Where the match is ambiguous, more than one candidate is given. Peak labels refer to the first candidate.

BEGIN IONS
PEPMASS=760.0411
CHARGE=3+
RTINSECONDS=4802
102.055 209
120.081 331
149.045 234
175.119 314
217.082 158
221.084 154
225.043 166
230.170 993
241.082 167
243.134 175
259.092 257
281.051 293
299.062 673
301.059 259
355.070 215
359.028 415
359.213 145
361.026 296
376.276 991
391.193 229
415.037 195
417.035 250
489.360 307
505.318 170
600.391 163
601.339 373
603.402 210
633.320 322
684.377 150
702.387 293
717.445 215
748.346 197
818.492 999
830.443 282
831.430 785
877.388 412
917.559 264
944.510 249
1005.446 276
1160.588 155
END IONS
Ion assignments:
ion	m/z
y1	175.12
y3	391.19
y5	633.32
y6	748.35
y7	877.39
y8	1005.45
b1	359.21
b3	601.34
b4	702.39
b5	831.43
b6	944.51
b8	1160.59
b4-H2O	684.38
Imm-E	102.06
intact tag	230.17
Interpretation: (tmt)-ELETQ(deam)ISELQEDLESER, high, 98%
Modifications: a TMT 6/10/11-plex tag on the N-terminus and deamidation on Q5
Calculated mass: 2277.1063 Da
Precursor error: -2.1 ppm
Explained intensity: 39%
Cleavages seen: 12 of 16
Protein: Myosin-9 (Myh9, Q8VDD5)
Species: Mus musculus

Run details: The material is from Mus musculus. Proteins were proteolysed with trypsin. Instrument used: Orbitrap Fusion Lumos.